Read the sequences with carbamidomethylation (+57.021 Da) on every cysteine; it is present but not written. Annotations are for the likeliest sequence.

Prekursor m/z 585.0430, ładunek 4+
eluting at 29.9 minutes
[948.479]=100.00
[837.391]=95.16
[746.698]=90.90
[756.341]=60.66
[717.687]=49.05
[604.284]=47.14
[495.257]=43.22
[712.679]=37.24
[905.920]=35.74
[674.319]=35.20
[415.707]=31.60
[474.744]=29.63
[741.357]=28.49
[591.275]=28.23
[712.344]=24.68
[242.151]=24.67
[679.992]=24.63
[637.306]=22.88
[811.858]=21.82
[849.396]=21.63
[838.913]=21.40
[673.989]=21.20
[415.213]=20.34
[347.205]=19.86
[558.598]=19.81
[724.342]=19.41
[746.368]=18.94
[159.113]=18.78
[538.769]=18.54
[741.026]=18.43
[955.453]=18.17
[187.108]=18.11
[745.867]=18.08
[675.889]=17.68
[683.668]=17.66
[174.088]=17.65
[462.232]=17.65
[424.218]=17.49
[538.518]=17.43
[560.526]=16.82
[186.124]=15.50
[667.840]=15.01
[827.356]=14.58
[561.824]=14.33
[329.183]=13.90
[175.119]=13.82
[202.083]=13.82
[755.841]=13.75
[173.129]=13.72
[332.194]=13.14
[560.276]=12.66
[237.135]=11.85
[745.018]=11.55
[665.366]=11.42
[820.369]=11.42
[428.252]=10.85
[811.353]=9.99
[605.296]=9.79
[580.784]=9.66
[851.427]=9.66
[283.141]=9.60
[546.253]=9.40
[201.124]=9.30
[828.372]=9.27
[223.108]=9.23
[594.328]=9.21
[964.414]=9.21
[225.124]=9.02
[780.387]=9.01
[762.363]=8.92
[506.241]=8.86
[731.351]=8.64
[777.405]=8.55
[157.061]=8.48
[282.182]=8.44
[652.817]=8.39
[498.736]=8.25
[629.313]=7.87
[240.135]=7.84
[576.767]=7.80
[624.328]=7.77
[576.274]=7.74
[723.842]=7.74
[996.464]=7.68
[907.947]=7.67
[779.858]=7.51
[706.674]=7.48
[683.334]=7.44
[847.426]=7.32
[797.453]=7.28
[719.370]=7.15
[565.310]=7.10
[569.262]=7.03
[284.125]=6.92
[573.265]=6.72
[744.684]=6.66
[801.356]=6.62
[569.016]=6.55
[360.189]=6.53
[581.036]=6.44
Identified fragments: 837.39 -> y14^2; 746.70 -> y19^3; 717.69 -> y18^3; 604.28 -> y15^3; 905.92 -> y15^2; 415.71 -> y7-NH3^2; 591.28 -> y5; 679.99 -> y17^3; 637.31 -> y16^3; 415.21 -> y7-H2O^2; 347.21 -> y3; 558.60 -> y14^3; 746.37 -> b13^2 M+1; 159.11 -> a2; 538.77 -> y18^4 M+1; 955.45 -> y16^2; 187.11 -> b2; 745.87 -> b13^2; 462.23 -> y4; 424.22 -> y7^2; 538.52 -> y18^4; 560.53 -> y19^4 M+1; 329.18 -> SLQ internal; 175.12 -> y1; 560.28 -> y19^4; 428.25 -> b4; 580.78 -> p-NH3^4; 546.25 -> y9^2; 223.11 -> y4-NH3^2; 731.35 -> y12^2; 282.18 -> b3-H2O; 779.86 -> y13-H2O^2; 847.43 -> y7; 719.37 -> y6; 573.27 -> y5-H2O; 360.19 -> y6^2; 581.04 -> p-NH3^4 M+1
ID: VSLQVHPDRVDEDQKEDATR
Est. probability: 99%
Alternative assignments: -
Modifications: none; Calculated monoisotopic mass: 2336.1357 Da; Backbone bonds with an ion: 14 of 19; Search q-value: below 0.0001; Measured neutral mass: 2336.143 Da; Order not fixed by the main ion series: P7-D8, R9-D11, E12-D13, A18-T19
Apparently also in the isolation window: NSSYAHGGLDSNGKPADAVYGQK [z=4] - 202.08 -> b2; 332.19 -> y3; 495.26 -> y4; 594.33 -> y5; 665.37 -> y6; 780.39 -> y7; 851.43 -> y8; 948.48 -> y9

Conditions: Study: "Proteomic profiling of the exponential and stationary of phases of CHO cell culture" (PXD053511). Sample source (organism): Cricetulus griseus. Experimental condition: strain: CHO-K1GS (non-antibody producing); material: cell pellet; medium: CD FortiCHO with 4 mM L-glutamine; treatment: cycloheximide before harvest; dose: 100 µg/ml for 5 min; time: 96 h (exponential phase). Digestion was done with trypsin. Fragment spectra were generated by HCD and measured on Orbitrap Eclipse.